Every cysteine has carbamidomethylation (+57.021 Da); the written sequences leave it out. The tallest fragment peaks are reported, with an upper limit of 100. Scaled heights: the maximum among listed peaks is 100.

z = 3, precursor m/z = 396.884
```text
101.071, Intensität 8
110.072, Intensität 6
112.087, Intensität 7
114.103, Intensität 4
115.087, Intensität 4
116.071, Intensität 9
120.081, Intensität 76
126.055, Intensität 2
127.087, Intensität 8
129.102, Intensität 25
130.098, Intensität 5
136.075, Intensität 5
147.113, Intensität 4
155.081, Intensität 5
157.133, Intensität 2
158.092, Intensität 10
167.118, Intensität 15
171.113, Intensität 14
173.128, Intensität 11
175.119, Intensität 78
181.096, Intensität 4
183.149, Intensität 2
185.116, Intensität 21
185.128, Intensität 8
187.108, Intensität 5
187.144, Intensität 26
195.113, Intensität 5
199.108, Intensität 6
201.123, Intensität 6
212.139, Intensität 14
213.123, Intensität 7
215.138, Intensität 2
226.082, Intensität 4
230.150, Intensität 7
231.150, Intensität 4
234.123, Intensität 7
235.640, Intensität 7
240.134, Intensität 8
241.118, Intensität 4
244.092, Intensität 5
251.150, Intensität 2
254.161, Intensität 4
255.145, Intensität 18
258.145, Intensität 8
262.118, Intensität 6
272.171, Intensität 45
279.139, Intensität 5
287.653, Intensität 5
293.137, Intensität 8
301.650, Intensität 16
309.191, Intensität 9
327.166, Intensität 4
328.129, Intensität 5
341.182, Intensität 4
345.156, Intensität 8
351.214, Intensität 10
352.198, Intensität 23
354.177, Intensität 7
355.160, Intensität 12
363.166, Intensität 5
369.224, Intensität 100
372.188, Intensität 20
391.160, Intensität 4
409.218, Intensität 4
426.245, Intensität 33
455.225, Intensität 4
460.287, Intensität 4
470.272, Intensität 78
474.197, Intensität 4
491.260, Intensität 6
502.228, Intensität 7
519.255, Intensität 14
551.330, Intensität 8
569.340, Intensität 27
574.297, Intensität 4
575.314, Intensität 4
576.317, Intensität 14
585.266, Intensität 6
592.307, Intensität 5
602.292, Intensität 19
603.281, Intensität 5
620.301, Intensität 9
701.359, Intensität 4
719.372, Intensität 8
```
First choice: KENFTVTPPR (prob. 99%)
Modified residues: none | Cleavages seen: 8 of 9 | Species: Synechococcus elongatus | Neutral mass: 1187.630 Da | Peptide ends: one end was not made by the enzyme | Residues the ladder does not order: K1-E2
Fragment matches:
y1+ 175.119
y2+ 272.171
y3+ 369.224
y3++ 185.116
y4+ 470.272
y4++ 235.640
y5+ 569.340
b2+ 258.145
b3+ 372.188
b4+ 519.255
b5+ 620.301
b6+ 719.372
y1-NH3+ 158.092
y2-H2O+ 254.161
y2-NH3+ 255.145
y3-H2O+ 351.214
y3-NH3+ 352.198
y5-H2O+ 551.330
b2-H2O+ 240.134
b2-NH3+ 241.118
b3-H2O+ 354.177
b3-NH3+ 355.160
b4-NH3+ 502.228
b5-H2O+ 602.292
b5-NH3+ 603.281
b5-H2O++ 301.650
b6-H2O+ 701.359
a2+ 230.150
a4+ 491.260
a5+ 592.307
internal PP-CO 167.118
internal TP-CO 171.113
internal TV-CO 173.128
internal TP-H2O 181.096
internal PP 195.113
internal TP 199.108
internal TV 201.123
internal EN-H2O 226.082
internal NF-CO 234.123
internal EN 244.092
internal NF 262.118
internal NFT-H2O 345.156
internal NFT 363.166
internal ENF 391.160
imm(R-NH3) 112.087
imm(F) 120.081

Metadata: This one is from Synechococcus elongatus PCC 7942 = FACHB-805. Conditions of this sample: strain: PCC 7942; material: isolated thylakoid membranes; genotype: wild type; medium: BG11; treatment: growth light (40 µmol photons m-2 s-1); time: 14 days. Digestion enzyme: trypsin. Analysis was carried out on Q Exactive.